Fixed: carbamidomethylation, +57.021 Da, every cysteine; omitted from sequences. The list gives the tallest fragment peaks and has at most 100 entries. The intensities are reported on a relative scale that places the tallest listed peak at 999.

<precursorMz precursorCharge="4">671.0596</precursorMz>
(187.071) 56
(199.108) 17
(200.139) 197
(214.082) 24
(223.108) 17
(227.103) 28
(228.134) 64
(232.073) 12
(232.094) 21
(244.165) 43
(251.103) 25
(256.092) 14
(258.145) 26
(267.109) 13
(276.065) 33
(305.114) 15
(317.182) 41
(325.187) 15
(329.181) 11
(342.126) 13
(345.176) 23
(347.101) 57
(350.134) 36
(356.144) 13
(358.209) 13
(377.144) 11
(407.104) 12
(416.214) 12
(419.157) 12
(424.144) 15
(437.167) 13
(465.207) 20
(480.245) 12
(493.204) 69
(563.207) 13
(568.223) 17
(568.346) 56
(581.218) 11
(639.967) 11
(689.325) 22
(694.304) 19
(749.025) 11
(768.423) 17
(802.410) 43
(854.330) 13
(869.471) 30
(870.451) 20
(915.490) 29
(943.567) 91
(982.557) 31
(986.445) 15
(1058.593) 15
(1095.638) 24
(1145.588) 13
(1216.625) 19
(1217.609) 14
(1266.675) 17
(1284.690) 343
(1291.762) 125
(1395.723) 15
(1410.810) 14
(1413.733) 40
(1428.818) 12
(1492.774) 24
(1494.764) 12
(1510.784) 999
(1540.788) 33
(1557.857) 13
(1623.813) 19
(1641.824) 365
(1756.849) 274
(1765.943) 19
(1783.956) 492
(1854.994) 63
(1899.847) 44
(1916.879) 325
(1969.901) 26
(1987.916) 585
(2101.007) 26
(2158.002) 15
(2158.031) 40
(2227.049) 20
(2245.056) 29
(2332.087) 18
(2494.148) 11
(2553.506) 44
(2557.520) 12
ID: DAYSSGIACDMPEPEDKEELIRR [secure, 99%]
Mods: only the fixed ones
Elemental formula: C111H177N31O42S2
Precursor mass error: -0.6 ppm
Bond coverage: 14 of 22
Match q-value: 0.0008
Organism: Nematostella vectensis
Stretches of unproven order: D1-A2, P14-E15, K17-R23
Fragment matches:
- y7, 943.57
- y8, 1058.59
- y10, 1284.69
- y11, 1413.73
- y12, 1510.78
- y13, 1641.82
- y14, 1756.85
- y15, 1916.88
- y16, 1987.92
- y17, 2101.01
- y18, 2158.03
- y19, 2245.06
- y19+++, 749.03
- y20, 2332.09
- b2, 187.07
- b3, 350.13
- b4, 437.17
- b6, 581.22
- b7, 694.30
- y10-H2O, 1266.68
- y11-H2O, 1395.72
- y12-H2O, 1492.77
- y13-H2O, 1623.81
- y15-NH3, 1899.85
- y16-H2O, 1969.90
- y19-H2O, 2227.05
- b4-H2O, 419.16
- b6-H2O, 563.21
- PE-CO internal, 199.11
- SSG-H2O internal, 214.08
- YS-CO internal, 223.11
- PE internal, 227.10
- AC internal, 232.07
- SSG internal, 232.09
- YS internal, 251.10
- KE internal, 258.15
- CD internal, 276.07
- SGIA internal, 329.18
- SSGI internal, 345.18
- ACD internal, 347.10
- EPE internal, 356.14
- CDM internal, 407.10
- PEPED internal, 568.22

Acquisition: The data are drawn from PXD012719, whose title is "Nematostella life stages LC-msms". Taxonomy: Nematostella vectensis. Protease used: trypsin. Instrument for these spectra: Q Exactive. Note that fragments of known charge are reported as if singly charged.